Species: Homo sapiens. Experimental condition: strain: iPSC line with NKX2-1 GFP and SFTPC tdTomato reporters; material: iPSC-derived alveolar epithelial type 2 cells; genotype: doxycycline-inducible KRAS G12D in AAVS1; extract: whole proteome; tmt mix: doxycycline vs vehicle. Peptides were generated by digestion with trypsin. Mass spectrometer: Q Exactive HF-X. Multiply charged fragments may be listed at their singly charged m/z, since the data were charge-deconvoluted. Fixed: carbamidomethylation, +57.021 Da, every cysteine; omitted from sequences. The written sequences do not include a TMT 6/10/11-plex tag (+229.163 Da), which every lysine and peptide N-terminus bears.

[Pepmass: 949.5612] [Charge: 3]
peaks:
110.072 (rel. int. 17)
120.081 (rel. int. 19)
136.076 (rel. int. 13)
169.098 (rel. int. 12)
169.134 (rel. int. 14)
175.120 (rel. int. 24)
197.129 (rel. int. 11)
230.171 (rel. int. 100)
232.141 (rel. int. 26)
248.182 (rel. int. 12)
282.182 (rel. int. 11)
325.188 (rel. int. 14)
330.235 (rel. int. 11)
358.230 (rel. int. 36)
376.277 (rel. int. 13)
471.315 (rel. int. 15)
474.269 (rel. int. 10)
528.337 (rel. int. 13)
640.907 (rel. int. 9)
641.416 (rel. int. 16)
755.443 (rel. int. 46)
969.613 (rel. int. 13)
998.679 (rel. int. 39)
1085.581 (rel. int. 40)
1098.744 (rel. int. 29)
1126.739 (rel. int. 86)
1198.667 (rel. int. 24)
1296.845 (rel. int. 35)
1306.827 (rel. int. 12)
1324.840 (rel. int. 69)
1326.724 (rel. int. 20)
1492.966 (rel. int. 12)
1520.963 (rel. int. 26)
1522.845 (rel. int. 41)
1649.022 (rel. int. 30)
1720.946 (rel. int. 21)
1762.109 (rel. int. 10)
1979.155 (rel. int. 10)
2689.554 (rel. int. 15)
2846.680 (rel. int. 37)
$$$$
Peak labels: y1 +R (175.120) | y2 +G (232.141) | y4 +LE (474.269) | y7 +PAI (755.443) | y10 +GCI (1085.581) | y11 +L (1198.667) | y12 +Q (1326.724) | y14 +PV (1522.845) | y16 +PT (1720.946) | b1 +Q (358.230) | b2 +L (471.315) | b3 +G (528.337) | b4 +L (641.416) | b5 +K (998.679) | b6 +Q (1126.739) | b8 +PT (1324.840) | b10 +PV (1520.963) | b11 +Q (1649.022) | b12 +L (1762.109) | b14 +GC (1979.155) | b8-H2O (1306.827) | a1 (330.235) | a6 (1098.744) | a8 (1296.845) | a10 (1492.966) | prec (2846.680) | int(PA) (169.098) | int(PV-CO) (169.134) | int(PV) (197.129) | int(IPA) (282.182) | int(PVQ) (325.188) | tag ion (230.171)
What it could be: {"QLGLKQPTPVQLGCIPAILEGR": 0.99}
Elemental formula: C122[13C]8H222N32[15N]2O34S | Calculated monoisotopic mass: 2845.6617 Da | Matched intensity: 89% | Backbone bonds with an ion: 15 of 21 | Organism: Homo sapiens | Order not shown by the fragments: P7-T8, P9-V10, G13-C14, P16-I18, L19-E20